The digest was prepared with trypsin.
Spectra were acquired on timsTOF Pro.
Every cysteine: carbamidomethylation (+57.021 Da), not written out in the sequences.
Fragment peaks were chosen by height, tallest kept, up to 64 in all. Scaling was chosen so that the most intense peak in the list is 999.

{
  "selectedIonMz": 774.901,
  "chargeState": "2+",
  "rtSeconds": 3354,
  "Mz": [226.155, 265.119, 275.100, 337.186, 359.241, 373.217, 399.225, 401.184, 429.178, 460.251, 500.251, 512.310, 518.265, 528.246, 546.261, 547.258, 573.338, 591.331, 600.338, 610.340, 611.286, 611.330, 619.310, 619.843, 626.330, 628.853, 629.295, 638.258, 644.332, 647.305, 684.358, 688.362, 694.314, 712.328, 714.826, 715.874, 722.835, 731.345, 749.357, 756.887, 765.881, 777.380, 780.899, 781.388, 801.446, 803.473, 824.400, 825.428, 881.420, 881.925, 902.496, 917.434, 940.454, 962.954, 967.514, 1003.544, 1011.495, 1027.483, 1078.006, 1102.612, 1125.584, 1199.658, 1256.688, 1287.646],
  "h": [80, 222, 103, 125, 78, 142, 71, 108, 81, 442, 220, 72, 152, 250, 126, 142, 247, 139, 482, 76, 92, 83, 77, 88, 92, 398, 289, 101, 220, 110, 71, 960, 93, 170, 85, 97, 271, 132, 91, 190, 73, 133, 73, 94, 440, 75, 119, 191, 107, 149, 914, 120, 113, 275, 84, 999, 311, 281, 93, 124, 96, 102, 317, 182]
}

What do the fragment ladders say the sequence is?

From precursor m/z 774.901 and charge 2+, the neutral mass comes to 1547.787 Da.

y series from the C-terminal end, starting value H2O + H+ (19.018):
y(n) 373.217: +354.199 = a gap, not read here
y(n) 460.251: +87.034 = S
y(n) 573.338: +113.087 = L/I
y(n) 688.362: +115.024 = D
y(n) 801.446: +113.084 = L/I
y(n) 902.496: +101.050 = T
y(n) 1003.544: +101.048 = T
y(n) 1102.612: +99.068 = V
y(n) 1199.658: +97.046 = P
y(n) 1256.688: +57.030 = G
The last y ion falls 292.11 short of MH+, which corresponds to maybe E + Y; order not shown

b series from the N-terminal end, starting value H+ (1.007):
b(n) 546.261: +545.254 = a gap, not read here
b(n) 647.305: +101.044 = T

So far the sequence reads [gap 292.11]GPVTTLDLS[gap 354.199], with masses in place of the unread parts. L is written for L/I.

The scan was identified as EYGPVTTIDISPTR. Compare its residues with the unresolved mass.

292.11 = EY (calculated 292.106)
354.199 = PTR (calculated 354.202)
Whole peptide: calculated 1547.783 Da, measured 1547.787.

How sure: very strong, 99%
What each peak is: 265.119 = a2, 275.100 = b2-H2O, 373.217 = y3, 399.225 = int(PVTT), 429.178 = b4-H2O, 460.251 = y4, 512.310 = int(PVTTI), 518.265 = a5, 528.246 = b5-H2O, 546.261 = b5, 573.338 = y5, 591.331 = y11-H2O 2+, 600.338 = y11 2+, 619.310 = a6, 619.843 = y12-H2O 2+, 628.853 = y12 2+, 629.295 = b6-H2O, 647.305 = b6, 688.362 = y6, 801.446 = y7, 902.496 = y8, 1003.544 = y9, 1102.612 = y10, 1199.658 = y11, 1256.688 = y12